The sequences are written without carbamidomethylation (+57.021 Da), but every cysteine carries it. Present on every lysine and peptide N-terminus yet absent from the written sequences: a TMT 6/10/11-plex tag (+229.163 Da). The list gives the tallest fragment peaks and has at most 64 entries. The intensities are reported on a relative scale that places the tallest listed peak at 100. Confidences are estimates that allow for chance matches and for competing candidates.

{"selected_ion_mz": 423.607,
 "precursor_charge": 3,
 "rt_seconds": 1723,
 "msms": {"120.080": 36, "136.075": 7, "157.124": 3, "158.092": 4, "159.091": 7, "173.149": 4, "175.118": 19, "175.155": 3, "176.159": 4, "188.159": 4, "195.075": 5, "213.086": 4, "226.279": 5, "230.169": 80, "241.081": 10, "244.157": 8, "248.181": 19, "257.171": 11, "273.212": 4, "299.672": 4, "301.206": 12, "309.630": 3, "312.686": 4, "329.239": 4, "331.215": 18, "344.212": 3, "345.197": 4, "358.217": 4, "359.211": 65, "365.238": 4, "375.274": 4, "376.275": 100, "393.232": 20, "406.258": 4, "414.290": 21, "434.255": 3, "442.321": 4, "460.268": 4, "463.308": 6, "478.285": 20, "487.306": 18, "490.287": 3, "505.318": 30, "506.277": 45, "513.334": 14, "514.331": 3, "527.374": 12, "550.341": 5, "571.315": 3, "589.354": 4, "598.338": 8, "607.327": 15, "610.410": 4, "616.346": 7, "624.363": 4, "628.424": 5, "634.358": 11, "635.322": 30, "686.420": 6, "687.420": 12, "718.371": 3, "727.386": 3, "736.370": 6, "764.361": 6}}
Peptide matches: {"ALLTQHK": "98%"}
PTMs: only the fixed ones | Intensity explained: 34% | Bonds covered: 6 of 6 | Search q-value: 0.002 | Source protein: DNA-(apurinic or apyrimidinic site) endonuclease 2 (APEX2, Q9UBZ4) | Position in protein: 133-139
Peak annotations: {"tag ion": 230.169, "y2(2+)": 257.171, "a1": 273.212, "b1": 301.206, "y3-17(2+)": 312.686, "y1": 376.275, "b2": 414.290, "y2": 513.334, "b3": 527.374, "b4-18": 610.410, "y3-17": 624.363, "b4": 628.424}

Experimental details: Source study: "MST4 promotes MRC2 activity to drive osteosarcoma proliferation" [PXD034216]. Source organism: Homo sapiens. Sample details: strain: SaOS-2; material: osteosarcoma cells; tmt mix: MST4 overexpression and empty vector control, three replicates each. Proteolysis: trypsin. Instrument = Orbitrap Fusion; fragmentation = HCD.